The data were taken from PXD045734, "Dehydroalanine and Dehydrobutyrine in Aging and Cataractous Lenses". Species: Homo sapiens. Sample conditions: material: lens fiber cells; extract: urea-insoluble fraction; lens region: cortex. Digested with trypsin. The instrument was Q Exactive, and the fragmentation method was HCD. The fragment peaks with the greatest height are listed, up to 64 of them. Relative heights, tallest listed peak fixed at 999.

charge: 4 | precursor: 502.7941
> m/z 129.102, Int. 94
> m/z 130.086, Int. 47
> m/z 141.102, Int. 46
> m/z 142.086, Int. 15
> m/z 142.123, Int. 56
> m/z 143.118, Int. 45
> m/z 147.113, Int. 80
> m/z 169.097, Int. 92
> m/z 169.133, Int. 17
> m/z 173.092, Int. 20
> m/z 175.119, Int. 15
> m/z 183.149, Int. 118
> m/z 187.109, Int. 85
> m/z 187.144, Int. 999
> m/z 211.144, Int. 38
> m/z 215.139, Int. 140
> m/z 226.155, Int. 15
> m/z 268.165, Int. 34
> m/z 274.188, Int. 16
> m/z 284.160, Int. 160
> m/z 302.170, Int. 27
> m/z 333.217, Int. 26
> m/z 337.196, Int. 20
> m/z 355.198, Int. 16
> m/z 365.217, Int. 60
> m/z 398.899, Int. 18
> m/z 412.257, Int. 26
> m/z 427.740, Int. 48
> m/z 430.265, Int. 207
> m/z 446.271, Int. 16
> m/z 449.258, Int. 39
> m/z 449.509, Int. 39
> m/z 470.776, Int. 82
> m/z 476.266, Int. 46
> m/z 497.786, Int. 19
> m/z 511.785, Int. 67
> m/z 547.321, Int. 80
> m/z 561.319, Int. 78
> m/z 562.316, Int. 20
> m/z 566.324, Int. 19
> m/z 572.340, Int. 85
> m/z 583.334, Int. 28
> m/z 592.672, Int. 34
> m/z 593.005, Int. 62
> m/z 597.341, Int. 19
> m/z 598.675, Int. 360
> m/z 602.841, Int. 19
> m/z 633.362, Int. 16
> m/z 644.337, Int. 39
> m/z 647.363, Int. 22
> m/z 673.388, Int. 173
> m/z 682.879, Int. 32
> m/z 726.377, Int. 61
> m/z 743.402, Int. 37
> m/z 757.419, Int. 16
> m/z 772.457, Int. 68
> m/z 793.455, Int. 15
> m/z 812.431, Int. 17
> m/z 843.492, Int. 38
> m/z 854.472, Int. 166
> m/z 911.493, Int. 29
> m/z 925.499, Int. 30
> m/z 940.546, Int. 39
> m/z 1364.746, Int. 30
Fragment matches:
mz,ion
129.10,y1-H2O
130.09,y1-NH3
141.10,internal-PA-CO
147.11,y1
169.10,internal-PA
173.09,internal-TA
183.15,internal-IP-CO
187.14,a2
211.14,internal-IP
215.14,b2
226.16,internal-KP
268.17,internal-PAV
284.16,internal-PK(cm)
333.22,y2
337.20,y6++
355.20,internal-EKP
412.26,y3-H2O
430.27,y3
449.26,y16++++
449.51,y16++++ iso1
470.78,y9++
566.32,y15+++
572.34,y5
583.33,b10++
598.68,y16+++
673.39,y6
726.38,internal-PITREE
772.46,y7
793.46,b7-H2O
843.49,y8
940.55,y9
Hits:
  TIPITREEKPAVTAAPK(cm)K, moderate, 75%
Neutral mass: 2007.147 Da